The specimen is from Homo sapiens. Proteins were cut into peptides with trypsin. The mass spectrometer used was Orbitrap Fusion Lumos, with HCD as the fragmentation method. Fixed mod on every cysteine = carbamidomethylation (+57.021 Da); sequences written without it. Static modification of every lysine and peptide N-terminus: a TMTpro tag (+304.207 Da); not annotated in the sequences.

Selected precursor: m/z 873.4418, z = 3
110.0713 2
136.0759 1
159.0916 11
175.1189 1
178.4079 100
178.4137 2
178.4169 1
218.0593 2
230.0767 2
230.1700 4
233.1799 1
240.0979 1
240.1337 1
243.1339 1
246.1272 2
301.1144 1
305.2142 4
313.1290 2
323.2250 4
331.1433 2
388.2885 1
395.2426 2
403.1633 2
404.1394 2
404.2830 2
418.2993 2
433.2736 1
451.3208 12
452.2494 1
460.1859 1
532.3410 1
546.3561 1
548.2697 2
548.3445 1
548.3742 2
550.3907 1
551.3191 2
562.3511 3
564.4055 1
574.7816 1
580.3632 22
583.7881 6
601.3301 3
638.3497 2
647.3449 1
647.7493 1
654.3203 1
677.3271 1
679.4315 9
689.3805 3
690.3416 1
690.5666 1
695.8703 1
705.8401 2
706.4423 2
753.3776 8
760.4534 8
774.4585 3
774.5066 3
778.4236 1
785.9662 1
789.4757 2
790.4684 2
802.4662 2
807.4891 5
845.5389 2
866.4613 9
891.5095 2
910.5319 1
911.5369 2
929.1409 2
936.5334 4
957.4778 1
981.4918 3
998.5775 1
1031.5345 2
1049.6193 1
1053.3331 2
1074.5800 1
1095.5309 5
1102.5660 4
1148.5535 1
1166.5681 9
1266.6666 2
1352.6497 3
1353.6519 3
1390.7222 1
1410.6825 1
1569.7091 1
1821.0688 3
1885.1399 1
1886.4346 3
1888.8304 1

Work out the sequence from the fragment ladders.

Precursor m/z 873.4418, charge 3+, neutral mass 2617.304 Da.

With water plus a proton (19.018) as the starting point, the y ladder from the C-terminus reads:
y1 451.3208: +432.3030 = K(+304.21)
y2 580.3632: +129.0424 = E
y3 679.4315: +99.0683 = V
y4 807.4891: +128.0576 = Q
y5 936.5334: +129.0443 = E
y6 1049.6193: +113.0859 = L/I
y8 1266.6666: +217.0473 = possibly C(+57.02) + G
Gap from the last y ion to MH+: 1351.64 = a stretch that the mass alone does not identify

b series, N-terminal residue first, counted from a proton (1.007):
b1 452.2494: +451.2421 = M(+15.99) with the terminal +304.21
b2 551.3191: +99.0697 = V
b3 638.3497: +87.0306 = S
b4 753.3776: +115.0279 = D
b5 866.4613: +113.0837 = L/I
b6 981.4918: +115.0305 = tentatively D
b7 1095.5309: +114.0391 = N
b8 1166.5681: +71.0372 = A
b9 1352.6497: +186.0816 = W
b11 1569.7091: +217.0594 = possibly C(+57.02) + G

What the steps support is M(ox)VSDL<115.0305>NAW<217.0594>LEQVEK; they leave the rest open. Read L as L or I.

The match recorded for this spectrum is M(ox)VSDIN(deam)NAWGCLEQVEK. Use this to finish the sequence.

115.0305: N(deam), 115.027 by calculation
217.0594: GC(cam), 217.052 by calculation
The whole peptide comes to 2617.301 Da, against 2617.304 measured.

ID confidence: strong
Alternative assignments: M(ox)VSDINN(deam)AWGCLEQVEK, very weak
Matched peaks (best match): y2 = 580.3632; y1 = 451.3208; W immonium = 159.0916; b5 = 866.4613; b8 = 1166.5681; y3 = 679.4315; b4 = 753.3776; b7 = 1095.5309; y4 = 807.4891; y5 = 936.5334; cleaved tag = 305.2142; b8-64 = 1102.5660; b4-64 = 689.3805; b6 = 981.4918; b9 isotope = 1353.6519; y2-18 = 562.3511; b9 = 1352.6497; y4-17 = 790.4684; b2 = 551.3191; int WGC = 404.1394; b7-64 = 1031.5345; y8 = 1266.6666; y4-18 = 789.4757; int CLE = 403.1633; b5-64 = 802.4662; y4-18^2 = 395.2426; int GCL = 331.1433; b3 = 638.3497; y6 = 1049.6193; b8-18 = 1148.5535; b1 = 452.2494; int GCLE = 460.1859; int N(deam)NA = 301.1144; b11 = 1569.7091